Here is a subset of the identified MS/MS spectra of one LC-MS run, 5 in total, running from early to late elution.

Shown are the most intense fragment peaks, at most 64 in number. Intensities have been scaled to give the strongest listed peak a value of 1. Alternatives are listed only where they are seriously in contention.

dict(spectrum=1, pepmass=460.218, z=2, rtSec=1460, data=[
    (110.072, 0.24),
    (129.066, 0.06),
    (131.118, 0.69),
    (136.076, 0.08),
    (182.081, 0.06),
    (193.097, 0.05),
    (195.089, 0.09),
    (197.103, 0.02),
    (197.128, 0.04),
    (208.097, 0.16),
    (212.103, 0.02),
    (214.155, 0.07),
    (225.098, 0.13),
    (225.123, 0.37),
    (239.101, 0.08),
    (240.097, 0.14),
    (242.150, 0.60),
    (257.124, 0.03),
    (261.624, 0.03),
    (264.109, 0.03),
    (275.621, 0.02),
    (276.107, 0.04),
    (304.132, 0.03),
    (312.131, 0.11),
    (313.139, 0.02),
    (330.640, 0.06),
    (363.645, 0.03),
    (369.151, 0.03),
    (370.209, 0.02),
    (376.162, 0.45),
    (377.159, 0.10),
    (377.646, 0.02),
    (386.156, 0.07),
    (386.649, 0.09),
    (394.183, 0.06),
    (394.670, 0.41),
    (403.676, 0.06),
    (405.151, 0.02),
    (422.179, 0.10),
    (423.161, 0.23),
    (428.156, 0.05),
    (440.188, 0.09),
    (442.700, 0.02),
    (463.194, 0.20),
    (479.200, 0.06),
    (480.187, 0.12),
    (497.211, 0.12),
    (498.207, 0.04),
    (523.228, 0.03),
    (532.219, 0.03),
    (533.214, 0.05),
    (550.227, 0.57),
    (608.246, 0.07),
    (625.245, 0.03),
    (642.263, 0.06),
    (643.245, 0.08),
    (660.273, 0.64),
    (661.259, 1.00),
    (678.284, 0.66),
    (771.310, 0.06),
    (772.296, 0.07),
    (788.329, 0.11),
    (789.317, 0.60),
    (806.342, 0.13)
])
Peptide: LQQSSHGY (prob. 99%)
Formula: C39H58N12O14
Calculated monoisotopic mass: 918.4195 Da
Bond coverage: 7 of 7
Protein: Integral membrane protein GPR180 (GPR180, Q86V85)
Protein's organism: Homo sapiens
Peak labels: {"y6-NH3+": 661.259, "y6+": 678.284, "y6-H2O+": 660.273, "y7-NH3+": 789.317, "b2+": 242.150, "y5+": 550.227, "y3+": 376.162, "y7-H2O++": 394.670, "b2-NH3+": 225.123, "H immonium": 110.072, "y4+": 463.194, "int(SH)": 225.098, "y7+": 806.342, "y7-H2O+": 788.329, "int(SSH)": 312.131, "int(QSSH)": 440.188, "int(HG)": 195.089, "y2+": 239.101, "Y immonium": 136.076, "a2+": 214.155, "y7++": 403.676, "y1+": 182.081, "y6-H2O++": 330.640, "int(SSHG)": 369.151, "int(QQ)": 257.124, "y5-H2O+": 532.219, "int(SH-CO)": 197.103, "b3+": 370.209}

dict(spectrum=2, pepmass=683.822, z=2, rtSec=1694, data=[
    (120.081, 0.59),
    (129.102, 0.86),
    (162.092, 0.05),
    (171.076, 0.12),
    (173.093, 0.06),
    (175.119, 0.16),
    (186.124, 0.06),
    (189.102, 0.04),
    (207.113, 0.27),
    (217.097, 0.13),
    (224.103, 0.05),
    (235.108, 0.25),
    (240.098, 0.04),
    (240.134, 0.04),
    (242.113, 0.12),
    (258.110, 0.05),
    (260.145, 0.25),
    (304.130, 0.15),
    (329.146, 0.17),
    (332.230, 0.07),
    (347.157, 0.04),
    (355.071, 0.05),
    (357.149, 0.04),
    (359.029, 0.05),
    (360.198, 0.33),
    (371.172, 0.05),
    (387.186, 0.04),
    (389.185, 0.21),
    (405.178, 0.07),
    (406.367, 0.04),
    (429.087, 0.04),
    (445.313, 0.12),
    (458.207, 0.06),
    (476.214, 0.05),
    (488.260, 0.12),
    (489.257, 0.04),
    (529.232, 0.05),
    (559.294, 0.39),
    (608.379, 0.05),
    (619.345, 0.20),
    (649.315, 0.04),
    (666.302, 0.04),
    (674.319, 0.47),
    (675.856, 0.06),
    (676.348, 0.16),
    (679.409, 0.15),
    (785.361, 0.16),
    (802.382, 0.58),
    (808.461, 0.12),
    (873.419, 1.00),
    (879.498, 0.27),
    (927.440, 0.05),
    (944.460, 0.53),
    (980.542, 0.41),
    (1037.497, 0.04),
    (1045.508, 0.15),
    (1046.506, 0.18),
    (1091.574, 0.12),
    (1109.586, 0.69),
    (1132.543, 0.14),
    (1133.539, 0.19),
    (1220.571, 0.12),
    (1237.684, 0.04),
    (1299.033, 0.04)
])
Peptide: FSSTAAQDAQGQR (prob. 99%)
Formula: C55H87N19O22
Calculated monoisotopic mass: 1365.6273 Da
Bond coverage: 10 of 12
Protein: Integral membrane protein GPR180 (GPR180, Q86V85)
Protein's organism: Homo sapiens
Peak labels: {"y8+": 873.419, "F immonium": 120.081, "y7+": 802.382, "y9+": 944.460, "y6+": 674.319, "y5+": 559.294, "y3+": 360.198, "a2+": 207.113, "b2+": 235.108, "y11+ iso1": 1133.539, "y10+ iso1": 1046.506, "y6-NH3++": 329.146, "y7-NH3+": 785.361, "y1+": 175.119, "y10+": 1045.508, "b3-H2O+": 304.130, "y11+": 1132.543, "b2-H2O+": 217.097, "y4+": 488.260, "b4-H2O+": 405.178, "int(TA)": 173.093, "b5-H2O+": 476.214, "y9-NH3+": 927.440, "int(SSTA)": 347.157}

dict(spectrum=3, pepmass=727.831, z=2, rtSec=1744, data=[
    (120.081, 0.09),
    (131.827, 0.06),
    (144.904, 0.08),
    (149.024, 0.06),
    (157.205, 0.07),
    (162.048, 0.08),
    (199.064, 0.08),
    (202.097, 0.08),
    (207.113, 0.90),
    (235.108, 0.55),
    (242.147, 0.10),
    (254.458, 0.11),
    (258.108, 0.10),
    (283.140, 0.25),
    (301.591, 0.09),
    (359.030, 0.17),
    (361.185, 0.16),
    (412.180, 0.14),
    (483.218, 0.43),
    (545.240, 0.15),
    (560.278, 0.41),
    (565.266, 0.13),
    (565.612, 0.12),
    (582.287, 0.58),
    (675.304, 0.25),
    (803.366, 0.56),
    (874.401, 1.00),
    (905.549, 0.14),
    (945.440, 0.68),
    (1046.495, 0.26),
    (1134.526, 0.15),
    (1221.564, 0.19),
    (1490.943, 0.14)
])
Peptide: SFSSTAAQDAQGQ[Deamidated]R (prob. 95%)
Formula: C58H91N19O25
Calculated monoisotopic mass: 1453.6433 Da
Bond coverage: 8 of 13
Protein: Integral membrane protein GPR180 (GPR180, Q86V85)
Protein's organism: Homo sapiens
Peak labels: {"y8+": 874.401, "a2+": 207.113, "y9+": 945.440, "y7+": 803.366, "b2+": 235.108, "y5+": 560.278, "y10+": 1046.495, "y6+": 675.304, "y3+": 361.185, "F immonium": 120.081}

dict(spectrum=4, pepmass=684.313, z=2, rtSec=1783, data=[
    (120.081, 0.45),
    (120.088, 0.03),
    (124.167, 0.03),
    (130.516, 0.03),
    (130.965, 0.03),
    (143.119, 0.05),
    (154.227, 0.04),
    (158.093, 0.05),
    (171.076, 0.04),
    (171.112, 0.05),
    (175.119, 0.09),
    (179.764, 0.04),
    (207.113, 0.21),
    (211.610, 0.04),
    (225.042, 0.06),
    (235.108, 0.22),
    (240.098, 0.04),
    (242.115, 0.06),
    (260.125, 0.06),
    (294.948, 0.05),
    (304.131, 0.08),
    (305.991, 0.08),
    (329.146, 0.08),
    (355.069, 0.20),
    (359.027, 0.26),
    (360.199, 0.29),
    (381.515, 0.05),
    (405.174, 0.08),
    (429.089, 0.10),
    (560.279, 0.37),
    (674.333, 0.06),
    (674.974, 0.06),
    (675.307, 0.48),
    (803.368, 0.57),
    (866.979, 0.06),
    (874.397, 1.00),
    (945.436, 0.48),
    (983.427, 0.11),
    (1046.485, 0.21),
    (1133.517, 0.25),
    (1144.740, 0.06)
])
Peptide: FSSTAAQDAQ[Deamidated]GQR (prob. 98%)
Formula: C55H86N18O23
Calculated monoisotopic mass: 1366.6113 Da
Bond coverage: 9 of 12
Protein: Integral membrane protein GPR180 (GPR180, Q86V85)
Protein's organism: Homo sapiens
Peak labels: {"y8+": 874.397, "y7+": 803.368, "y9+": 945.436, "y6+": 675.307, "F immonium": 120.081, "y5+": 560.279, "y3+": 360.199, "y11+": 1133.517, "b2+": 235.108, "a2+": 207.113, "y10+": 1046.485, "y1+": 175.119, "b4-H2O+": 405.174, "b3-H2O+": 304.131, "int(STA-H2O)": 242.115, "int(STA)": 260.125, "y1-NH3+": 158.093}

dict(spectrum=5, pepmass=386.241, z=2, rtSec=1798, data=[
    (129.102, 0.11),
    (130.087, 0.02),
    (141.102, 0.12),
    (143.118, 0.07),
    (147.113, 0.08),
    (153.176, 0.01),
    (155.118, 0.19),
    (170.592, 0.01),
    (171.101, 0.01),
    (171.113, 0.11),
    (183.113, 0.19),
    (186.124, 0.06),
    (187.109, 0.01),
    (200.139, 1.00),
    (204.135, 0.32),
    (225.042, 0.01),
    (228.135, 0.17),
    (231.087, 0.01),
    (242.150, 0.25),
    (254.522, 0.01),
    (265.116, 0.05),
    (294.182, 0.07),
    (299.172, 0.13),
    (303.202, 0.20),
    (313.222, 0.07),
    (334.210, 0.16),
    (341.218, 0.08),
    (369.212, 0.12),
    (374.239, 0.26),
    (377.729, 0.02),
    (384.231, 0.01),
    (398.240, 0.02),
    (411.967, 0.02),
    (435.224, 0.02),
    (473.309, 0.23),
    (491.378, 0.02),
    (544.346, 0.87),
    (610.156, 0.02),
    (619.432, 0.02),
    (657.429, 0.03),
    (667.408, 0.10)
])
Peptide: NIAVAVGK (prob. 99%)
Formula: C34H62N10O10
Calculated monoisotopic mass: 770.4650 Da
Bond coverage: 7 of 7
Protein: Integral membrane protein GPR180 (GPR180, Q86V85)
Protein's organism: Homo sapiens
Peak labels: {"a2+": 200.139, "y6+": 544.346, "y2+": 204.135, "y4+": 374.239, "int(AVA)": 242.150, "y5+": 473.309, "y3+": 303.202, "b2+": 228.135, "b3+": 299.172, "int(AV)": 171.113, "y1-H2O+": 129.102, "y1+": 147.113, "int(AVAV)": 341.218, "int(AV-CO)": 143.118, "y2-H2O+": 186.124, "y7+": 657.429, "b4+": 398.240, "p-NH3++": 377.729, "y1-NH3+": 130.087, "y2-NH3+": 187.109}

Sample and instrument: The sample is from Homo sapiens. Precursors were fragmented using HCD.